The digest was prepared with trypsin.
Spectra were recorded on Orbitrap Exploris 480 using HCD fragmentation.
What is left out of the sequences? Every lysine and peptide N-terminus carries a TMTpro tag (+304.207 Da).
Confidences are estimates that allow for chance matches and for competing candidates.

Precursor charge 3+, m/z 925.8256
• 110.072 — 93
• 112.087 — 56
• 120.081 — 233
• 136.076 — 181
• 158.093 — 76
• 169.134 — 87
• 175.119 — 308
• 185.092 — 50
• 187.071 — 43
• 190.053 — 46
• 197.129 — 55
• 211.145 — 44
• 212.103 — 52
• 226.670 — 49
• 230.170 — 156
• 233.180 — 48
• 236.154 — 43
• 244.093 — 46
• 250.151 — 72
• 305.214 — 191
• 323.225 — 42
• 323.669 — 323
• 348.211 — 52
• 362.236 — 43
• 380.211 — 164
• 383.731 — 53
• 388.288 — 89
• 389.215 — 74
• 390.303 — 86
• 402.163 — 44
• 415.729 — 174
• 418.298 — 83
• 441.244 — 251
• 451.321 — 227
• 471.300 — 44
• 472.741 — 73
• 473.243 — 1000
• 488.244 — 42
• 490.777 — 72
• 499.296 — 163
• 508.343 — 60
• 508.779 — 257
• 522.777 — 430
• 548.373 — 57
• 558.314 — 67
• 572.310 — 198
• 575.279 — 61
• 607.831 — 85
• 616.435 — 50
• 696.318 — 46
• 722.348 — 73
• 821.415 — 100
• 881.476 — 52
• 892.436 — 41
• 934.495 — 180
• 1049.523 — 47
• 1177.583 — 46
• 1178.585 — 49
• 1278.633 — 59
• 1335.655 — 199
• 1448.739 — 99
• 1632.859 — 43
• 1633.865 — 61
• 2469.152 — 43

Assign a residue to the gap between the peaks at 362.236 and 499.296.
Gap 137.060: histidine (H), residue mass 137.059.

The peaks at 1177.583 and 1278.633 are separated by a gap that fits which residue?
The distance between the peaks is 101.050, which fits the residue mass of threonine (T), 101.048.

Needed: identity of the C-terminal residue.
Arginine [R].

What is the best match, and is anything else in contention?
* GHM[Oxidation]LADVVAIIGTQDIVFGEVDR (0.99)

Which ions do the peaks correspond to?
| m/z | ion |
|---|---|
| 110.07 | immonium H |
| 112.09 | immonium R-NH3 |
| 120.08 | immonium F |
| 158.09 | y1-NH3 |
| 175.12 | y1 |
| 187.07 | int. AD |
| 244.09 | int. QD |
| 250.15 | b2 2+ |
| 305.21 | intact tag |
| 323.67 | b3 2+ |
| 362.24 | b1 |
| 380.21 | b4 2+ |
| 389.22 | y3 |
| 402.16 | int. GTQD |
| 415.73 | b5 2+ |
| 471.30 | a2 |
| 473.24 | b6 2+ |
| 499.30 | b2 |
| 522.78 | b7 2+ |
| 572.31 | b8 2+ |
| 575.28 | y5 |
| 607.83 | b9 2+ |
| 722.35 | y6 |
| 821.42 | y7 |
| 881.48 | b6-CH4SO |
| 934.50 | y8 |
| 1049.52 | y9 |
| 1177.58 | y10 |
| 1178.59 | y10 isotope |
| 1278.63 | y11 |
| 1335.66 | y12 |
| 1448.74 | y13 |
| 1632.86 | y15 |
| 1633.87 | y15 isotope |

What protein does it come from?
NADH dehydrogenase [ubiquinone] iron-sulfur protein 2, mitochondrial (NDUFS2, O75306), residues 441 to 463.

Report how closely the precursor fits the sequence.
The theoretical value, m/z 925.8272, yields a relative error of -1.7 ppm.